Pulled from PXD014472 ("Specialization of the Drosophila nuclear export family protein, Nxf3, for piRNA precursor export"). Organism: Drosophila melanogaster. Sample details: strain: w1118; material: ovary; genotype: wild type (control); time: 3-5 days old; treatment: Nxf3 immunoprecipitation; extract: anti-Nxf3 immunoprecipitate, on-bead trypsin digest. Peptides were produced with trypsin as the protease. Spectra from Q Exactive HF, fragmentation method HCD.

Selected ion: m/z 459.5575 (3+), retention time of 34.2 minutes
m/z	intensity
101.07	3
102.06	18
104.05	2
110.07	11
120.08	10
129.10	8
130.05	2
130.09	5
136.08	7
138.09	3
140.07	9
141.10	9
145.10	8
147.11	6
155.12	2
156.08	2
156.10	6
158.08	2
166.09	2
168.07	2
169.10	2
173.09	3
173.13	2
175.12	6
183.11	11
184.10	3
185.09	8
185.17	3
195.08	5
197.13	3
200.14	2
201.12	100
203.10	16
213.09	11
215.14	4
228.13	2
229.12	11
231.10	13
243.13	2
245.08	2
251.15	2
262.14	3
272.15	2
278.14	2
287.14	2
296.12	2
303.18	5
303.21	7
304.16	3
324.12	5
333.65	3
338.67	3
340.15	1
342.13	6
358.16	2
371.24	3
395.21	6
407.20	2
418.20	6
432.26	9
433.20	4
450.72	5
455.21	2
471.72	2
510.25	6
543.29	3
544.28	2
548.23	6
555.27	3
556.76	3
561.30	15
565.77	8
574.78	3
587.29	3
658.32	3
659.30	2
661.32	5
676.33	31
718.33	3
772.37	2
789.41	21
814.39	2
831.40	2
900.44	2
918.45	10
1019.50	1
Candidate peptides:
1. DLETELDEERK, very high
Modified residues: none | Formula: C56H93N15O25 | Calculated monoisotopic mass: 1375.6467 Da | Share of listed intensity explained: 62% | Protein: Myosin heavy chain, non-muscle (zip, Q99323) | Residues: 1684-1694 | Measured neutral mass: 1375.651 Da | Order taken from the database: D1-L2
Fragment assignments: 201.12 = a2, 676.33 = y5, 789.41 = y6, 102.06 = immonium E, 203.10 = internal ET-CO, 561.30 = y4, 231.10 = internal ET, 213.09 = internal ET-H2O, 229.12 = b2, 918.45 = y7, 432.26 = y3, 129.10 = y1-H2O, 565.77 = y9-H2O++, 303.21 = y2, 147.11 = y1, 395.21 = y6++, 510.25 = y8++, 450.72 = y7-H2O++, 130.09 = y1-NH3, 215.14 = internal LE-CO, 658.32 = y5-H2O, 543.29 = y4-H2O, 574.78 = y9++, 338.67 = y5++, 659.30 = y5-NH3, 900.44 = y7-H2O, 272.15 = y4-H2O++, 544.28 = y4-NH3, 245.08 = internal DE, 358.16 = b3, 243.13 = internal LE, 340.15 = b3-H2O, 1019.50 = y8